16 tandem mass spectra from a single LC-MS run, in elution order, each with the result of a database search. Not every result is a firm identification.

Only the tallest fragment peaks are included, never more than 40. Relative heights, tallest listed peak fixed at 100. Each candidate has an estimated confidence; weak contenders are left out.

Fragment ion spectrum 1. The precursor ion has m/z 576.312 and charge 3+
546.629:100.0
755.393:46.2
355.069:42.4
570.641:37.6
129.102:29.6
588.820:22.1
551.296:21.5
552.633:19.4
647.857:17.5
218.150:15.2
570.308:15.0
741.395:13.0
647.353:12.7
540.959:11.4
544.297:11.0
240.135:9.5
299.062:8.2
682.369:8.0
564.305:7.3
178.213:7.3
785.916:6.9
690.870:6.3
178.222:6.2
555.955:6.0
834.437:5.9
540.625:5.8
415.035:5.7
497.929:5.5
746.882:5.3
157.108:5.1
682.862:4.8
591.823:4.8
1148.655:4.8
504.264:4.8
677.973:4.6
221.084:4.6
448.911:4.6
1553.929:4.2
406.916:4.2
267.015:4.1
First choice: RAPPESRVSQGKSEKA - fairly high, 90%
Bond coverage: 6 of 15; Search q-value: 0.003; Organism: Homo sapiens
What each peak is: 218.150 = y2, 834.437 = y8, 588.820 = y11++, 785.916 = y15++, 551.296 = b5, 647.353 = b12++, 690.870 = b13++, 755.393 = b14++, 741.395 = y14-H2O++, 682.369 = b13-NH3++, 746.882 = b14-NH3++, 570.308 = p-H2O+++, 570.641 = p-NH3+++, 647.857 = b12++ isotope

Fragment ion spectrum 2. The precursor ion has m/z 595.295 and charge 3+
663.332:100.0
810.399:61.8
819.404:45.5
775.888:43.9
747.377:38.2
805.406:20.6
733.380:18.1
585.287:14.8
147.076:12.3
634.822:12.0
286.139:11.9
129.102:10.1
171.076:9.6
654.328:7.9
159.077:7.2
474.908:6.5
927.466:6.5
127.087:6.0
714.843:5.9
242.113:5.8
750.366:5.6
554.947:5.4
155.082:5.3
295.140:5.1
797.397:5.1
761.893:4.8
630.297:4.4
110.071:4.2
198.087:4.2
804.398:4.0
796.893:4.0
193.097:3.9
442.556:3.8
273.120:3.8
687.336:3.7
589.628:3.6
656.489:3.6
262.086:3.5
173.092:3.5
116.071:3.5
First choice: unassigned

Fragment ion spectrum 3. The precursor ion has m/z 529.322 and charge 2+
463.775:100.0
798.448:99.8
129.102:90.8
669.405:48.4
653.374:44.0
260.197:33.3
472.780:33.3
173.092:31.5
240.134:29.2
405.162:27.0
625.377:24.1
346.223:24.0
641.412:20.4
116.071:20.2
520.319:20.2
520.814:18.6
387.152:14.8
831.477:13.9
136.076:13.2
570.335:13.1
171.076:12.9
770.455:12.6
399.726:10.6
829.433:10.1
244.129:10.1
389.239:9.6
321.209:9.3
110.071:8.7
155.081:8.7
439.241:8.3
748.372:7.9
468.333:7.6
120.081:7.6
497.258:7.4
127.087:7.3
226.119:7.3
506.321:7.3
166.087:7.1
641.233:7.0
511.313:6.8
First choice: RDKGLVEKL - medium, 80%; else something unlisted - very low, 20%
What each peak is: 260.197 = y2, 389.239 = y3, 570.335 = b5, 669.405 = b6, 798.448 = b7, 399.726 = b7++, 463.775 = b8++, 439.241 = b4-H2O, 641.412 = a6, 770.455 = a7, 520.319 = p-H2O++, 520.814 = p-NH3++, 244.129 = int. DK

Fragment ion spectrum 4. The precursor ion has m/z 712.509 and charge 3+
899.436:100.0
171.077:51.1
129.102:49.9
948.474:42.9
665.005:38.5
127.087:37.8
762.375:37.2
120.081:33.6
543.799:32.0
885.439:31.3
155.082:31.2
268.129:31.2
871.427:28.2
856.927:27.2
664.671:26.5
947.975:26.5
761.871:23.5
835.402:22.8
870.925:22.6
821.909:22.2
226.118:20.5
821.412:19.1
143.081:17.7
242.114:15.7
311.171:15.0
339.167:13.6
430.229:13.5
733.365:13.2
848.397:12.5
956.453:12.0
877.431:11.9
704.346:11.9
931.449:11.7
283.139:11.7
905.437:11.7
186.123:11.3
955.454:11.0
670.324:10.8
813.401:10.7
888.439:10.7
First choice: unknown

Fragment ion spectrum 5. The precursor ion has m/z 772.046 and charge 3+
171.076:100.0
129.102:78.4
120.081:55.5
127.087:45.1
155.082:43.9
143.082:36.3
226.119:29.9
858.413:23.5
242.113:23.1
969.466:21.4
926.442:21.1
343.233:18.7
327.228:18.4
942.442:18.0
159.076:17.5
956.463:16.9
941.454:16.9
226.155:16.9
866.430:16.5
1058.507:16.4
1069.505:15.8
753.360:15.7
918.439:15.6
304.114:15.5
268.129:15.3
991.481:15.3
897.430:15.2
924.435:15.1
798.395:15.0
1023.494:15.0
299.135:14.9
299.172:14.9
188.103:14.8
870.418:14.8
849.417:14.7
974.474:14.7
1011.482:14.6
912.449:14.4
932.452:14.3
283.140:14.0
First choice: none found

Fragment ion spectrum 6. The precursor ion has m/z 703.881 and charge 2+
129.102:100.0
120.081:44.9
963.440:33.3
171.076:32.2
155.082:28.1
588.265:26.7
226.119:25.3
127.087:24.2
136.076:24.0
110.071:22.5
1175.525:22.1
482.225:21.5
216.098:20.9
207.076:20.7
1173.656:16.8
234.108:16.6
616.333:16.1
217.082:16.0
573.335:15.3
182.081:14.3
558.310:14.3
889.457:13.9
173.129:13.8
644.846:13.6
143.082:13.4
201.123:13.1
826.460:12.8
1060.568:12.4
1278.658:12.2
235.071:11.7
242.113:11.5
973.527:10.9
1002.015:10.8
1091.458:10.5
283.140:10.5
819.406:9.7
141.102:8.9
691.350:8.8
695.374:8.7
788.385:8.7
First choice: KTEEKPIFSLNT - high, 98%
Bond coverage: 6 of 11; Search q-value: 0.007; Organism: Homo sapiens
What each peak is: 234.108 = y2, 1278.658 = y11, 616.333 = b5, 826.460 = b7, 973.527 = b8, 1060.568 = b9, 1173.656 = b10, 216.098 = y2-H2O, 217.082 = y2-NH3, 695.374 = p-NH3++, 120.081 = immonium F

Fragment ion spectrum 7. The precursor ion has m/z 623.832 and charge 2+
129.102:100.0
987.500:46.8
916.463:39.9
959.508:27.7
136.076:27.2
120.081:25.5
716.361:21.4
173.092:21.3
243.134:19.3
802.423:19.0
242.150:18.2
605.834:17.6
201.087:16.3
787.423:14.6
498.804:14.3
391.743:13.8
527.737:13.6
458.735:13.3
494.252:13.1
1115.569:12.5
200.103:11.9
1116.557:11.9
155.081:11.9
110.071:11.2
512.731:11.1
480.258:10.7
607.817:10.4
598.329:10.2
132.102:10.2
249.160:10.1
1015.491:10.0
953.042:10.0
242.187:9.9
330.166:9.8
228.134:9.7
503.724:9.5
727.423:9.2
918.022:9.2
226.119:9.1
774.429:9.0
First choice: AEQLRGFNAQL - fairly high, 95%
Bond coverage: 6 of 10; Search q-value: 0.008; Organism: Homo sapiens
What each peak is: 132.102 = y1, 201.087 = b2, 598.329 = b5, 802.423 = b7, 916.463 = b8, 458.735 = b8++, 987.500 = b9, 494.252 = b9++, 1115.569 = b10, 242.150 = y2-H2O, 243.134 = y2-NH3, 173.092 = a2, 774.429 = a7, 959.508 = a9, 120.081 = immonium F

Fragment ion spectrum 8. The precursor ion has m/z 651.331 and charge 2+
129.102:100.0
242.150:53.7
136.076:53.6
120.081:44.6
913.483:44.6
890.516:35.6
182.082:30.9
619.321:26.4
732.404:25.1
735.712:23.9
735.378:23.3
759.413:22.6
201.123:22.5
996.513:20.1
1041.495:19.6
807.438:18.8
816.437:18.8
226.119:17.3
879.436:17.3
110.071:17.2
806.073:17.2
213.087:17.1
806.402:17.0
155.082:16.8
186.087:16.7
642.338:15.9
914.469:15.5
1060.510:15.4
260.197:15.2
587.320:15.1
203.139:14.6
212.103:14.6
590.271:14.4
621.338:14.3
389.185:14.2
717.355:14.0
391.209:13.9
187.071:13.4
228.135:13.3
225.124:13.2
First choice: IQM[Oxidation]PVGHIDIY - fairly high, 95%
Bond coverage: 6 of 10; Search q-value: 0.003; Organism: Homo sapiens
What each peak is: 182.082 = y1, 717.355 = y6, 816.437 = y7, 913.483 = y8, 1060.510 = y9, 242.150 = b2, 389.185 = b3, 642.338 = b6, 996.513 = y9-CH4SO, 225.124 = b2-NH3, 391.209 = int. PVGH, 619.321 = int. PVGHID, 110.071 = immonium H, 136.076 = immonium Y

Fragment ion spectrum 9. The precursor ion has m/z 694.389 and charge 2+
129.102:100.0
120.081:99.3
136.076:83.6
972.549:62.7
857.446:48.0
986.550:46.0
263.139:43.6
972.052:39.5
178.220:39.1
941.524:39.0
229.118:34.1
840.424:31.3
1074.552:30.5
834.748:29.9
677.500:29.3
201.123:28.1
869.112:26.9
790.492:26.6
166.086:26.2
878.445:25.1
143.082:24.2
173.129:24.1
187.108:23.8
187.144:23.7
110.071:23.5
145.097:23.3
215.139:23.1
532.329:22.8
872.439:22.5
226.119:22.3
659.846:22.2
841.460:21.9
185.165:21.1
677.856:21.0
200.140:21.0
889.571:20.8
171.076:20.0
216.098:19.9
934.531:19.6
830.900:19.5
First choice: no peptide assigned

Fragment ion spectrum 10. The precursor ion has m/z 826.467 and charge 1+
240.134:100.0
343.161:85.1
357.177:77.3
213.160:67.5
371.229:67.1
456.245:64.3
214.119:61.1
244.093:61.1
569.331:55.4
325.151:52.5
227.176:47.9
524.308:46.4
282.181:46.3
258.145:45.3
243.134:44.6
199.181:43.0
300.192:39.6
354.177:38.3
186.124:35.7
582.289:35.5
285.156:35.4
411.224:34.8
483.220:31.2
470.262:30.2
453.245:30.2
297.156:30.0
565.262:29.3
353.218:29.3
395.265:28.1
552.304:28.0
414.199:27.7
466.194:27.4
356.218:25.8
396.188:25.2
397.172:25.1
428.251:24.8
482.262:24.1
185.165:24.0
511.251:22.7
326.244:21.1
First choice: TGSPLLPAA - fairly high, 85%; else something unlisted - very low, 15%
Bond coverage: 3 of 8
What each peak is: 258.145 = y3, 371.229 = y4, 343.161 = b4, 456.245 = b5, 569.331 = b6, 240.134 = y3-H2O, 353.218 = y4-H2O, 325.151 = b4-H2O, 428.251 = a5, 282.181 = int. LPA, 395.265 = int. LLPA

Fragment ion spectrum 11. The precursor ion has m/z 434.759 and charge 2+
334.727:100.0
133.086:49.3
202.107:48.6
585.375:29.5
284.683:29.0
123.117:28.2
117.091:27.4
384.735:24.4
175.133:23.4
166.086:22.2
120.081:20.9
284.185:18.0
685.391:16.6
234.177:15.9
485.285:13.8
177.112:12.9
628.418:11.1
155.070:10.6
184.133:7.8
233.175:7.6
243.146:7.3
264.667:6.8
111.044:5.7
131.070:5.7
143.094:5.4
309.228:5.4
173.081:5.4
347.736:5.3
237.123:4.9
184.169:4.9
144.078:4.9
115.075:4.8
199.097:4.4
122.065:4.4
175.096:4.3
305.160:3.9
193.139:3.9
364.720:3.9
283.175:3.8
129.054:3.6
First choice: no confident match

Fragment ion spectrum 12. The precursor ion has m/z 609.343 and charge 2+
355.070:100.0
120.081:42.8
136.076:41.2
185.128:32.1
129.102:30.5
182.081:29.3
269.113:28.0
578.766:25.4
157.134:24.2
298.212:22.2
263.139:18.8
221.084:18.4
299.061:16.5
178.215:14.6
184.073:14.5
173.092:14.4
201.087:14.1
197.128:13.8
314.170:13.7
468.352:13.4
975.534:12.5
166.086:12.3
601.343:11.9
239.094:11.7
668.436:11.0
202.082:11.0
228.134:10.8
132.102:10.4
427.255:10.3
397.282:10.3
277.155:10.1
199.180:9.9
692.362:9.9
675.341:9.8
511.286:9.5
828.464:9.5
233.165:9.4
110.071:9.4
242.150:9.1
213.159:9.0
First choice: ALLVEPVINSY - fairly high, 95%
Bond coverage: 6 of 10; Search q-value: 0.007; Organism: Homo sapiens
What each peak is: 182.081 = y1, 269.113 = y2, 692.362 = y6, 185.128 = b2, 298.212 = b3, 397.282 = b4, 675.341 = y6-NH3, 157.134 = a2, 511.286 = int. PVINS, 136.076 = immonium Y

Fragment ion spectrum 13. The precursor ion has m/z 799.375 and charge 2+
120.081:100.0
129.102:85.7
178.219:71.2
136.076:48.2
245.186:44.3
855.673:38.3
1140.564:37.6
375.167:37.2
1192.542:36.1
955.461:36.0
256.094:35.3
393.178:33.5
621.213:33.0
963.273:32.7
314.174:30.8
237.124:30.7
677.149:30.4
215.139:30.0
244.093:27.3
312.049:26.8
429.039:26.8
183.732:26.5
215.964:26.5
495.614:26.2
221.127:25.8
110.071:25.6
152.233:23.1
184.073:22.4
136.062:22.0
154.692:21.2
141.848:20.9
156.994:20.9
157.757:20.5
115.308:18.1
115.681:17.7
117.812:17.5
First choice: not identified

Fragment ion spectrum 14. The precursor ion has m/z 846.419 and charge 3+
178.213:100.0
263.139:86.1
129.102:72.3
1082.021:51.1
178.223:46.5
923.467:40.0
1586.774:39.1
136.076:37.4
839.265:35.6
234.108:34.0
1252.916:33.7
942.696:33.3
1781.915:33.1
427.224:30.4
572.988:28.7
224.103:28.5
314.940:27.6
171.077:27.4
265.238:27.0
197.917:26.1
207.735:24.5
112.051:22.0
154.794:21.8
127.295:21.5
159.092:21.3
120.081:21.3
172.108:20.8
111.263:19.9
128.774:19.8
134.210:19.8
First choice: no reliable match

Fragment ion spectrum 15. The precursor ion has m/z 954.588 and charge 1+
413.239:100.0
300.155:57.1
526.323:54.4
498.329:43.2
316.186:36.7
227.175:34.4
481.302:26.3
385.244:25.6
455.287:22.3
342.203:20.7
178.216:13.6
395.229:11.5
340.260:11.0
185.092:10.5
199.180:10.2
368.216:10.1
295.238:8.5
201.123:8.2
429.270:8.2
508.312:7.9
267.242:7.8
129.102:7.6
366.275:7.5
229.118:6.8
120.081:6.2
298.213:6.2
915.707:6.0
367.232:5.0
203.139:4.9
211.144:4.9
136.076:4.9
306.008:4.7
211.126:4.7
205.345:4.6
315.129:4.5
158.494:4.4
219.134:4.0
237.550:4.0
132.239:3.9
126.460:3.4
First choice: ILADLLPSL - fairly high, 95%
Bond coverage: 6 of 8; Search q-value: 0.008; Organism: Homo sapiens
What each peak is: 219.134 = y2, 316.186 = y3, 429.270 = y4, 227.175 = b2, 298.213 = b3, 413.239 = b4, 526.323 = b5, 201.123 = y2-H2O, 395.229 = b4-H2O, 508.312 = b5-H2O, 199.180 = a2, 385.244 = a4, 498.329 = a5, 185.092 = int. PS, 211.144 = int. LP, 229.118 = int. DL, 300.155 = int. LAD, 342.203 = int. DLL

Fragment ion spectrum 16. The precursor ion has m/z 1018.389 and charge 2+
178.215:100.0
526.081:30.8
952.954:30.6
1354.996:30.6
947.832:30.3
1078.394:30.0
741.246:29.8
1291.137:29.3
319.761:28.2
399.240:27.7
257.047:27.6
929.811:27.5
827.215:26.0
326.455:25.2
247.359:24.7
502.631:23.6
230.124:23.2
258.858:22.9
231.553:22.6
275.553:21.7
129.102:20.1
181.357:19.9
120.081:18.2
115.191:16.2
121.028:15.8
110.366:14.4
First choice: no peptide assigned

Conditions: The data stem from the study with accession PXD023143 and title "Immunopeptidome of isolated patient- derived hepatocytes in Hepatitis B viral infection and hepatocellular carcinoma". organism=Homo sapiens. Conditions of this sample: extract: HLA-I bound peptides (immunoprecipitation). Enzyme field: none; sample not digested. Instrument = Orbitrap Fusion Lumos; fragmentation = HCD.